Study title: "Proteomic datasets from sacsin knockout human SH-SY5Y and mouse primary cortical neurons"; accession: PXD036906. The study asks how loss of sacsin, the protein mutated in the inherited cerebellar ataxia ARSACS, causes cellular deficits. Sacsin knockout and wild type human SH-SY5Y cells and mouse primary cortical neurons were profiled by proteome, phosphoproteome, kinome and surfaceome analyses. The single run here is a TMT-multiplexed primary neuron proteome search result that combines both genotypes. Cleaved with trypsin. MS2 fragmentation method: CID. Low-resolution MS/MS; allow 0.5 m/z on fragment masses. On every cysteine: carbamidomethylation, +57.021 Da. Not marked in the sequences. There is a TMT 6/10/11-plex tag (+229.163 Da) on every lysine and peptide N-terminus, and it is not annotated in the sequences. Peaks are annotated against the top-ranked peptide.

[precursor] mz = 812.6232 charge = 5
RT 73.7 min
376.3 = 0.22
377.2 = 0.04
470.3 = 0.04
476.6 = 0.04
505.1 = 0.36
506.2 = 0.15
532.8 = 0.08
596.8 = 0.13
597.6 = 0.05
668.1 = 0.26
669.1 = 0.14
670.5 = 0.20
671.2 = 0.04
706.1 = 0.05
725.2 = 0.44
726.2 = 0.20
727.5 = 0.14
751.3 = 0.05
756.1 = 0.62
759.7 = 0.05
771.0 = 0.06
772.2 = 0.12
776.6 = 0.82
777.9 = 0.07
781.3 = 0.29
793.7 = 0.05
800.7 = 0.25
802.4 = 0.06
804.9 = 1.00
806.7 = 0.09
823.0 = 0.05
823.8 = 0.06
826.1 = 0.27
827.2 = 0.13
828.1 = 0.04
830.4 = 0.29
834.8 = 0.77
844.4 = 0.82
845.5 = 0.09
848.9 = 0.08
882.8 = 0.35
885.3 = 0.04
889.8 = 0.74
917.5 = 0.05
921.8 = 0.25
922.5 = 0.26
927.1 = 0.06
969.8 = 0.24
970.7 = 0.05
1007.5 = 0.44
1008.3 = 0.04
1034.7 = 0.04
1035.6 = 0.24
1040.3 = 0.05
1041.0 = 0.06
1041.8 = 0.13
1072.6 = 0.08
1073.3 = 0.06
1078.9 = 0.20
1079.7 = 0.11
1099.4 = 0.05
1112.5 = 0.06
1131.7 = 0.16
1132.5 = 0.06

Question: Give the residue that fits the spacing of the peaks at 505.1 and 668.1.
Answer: They sit 163.0 apart, and that matches tyrosine (Y) (residue mass 163.1).

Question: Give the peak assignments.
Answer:
| m/z | ion |
|---|---|
| 376.3 | y1 |
| 505.1 | y2 |
| 668.1 | y3 |
| 725.2 | y4 |
| 826.1 | y5 |
| 470.3 | y6²⁺ |
| 1040.3 | y7 |
| 532.8 | b7²⁺ |
| 596.8 | b8²⁺ |
| 670.5 | b9²⁺ |
| 776.6 | b11²⁺ |
| 377.2 | y1+i |
| 506.2 | y2+i |
| 669.1 | y3+i |
| 726.2 | y4+i |
| 827.2 | y5+i |

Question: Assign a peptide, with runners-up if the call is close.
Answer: {"LEHEVNIQFPDKDDGNQPQDQITITGYEK": "confident"}

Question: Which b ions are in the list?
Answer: b7, b8, b9 and b11.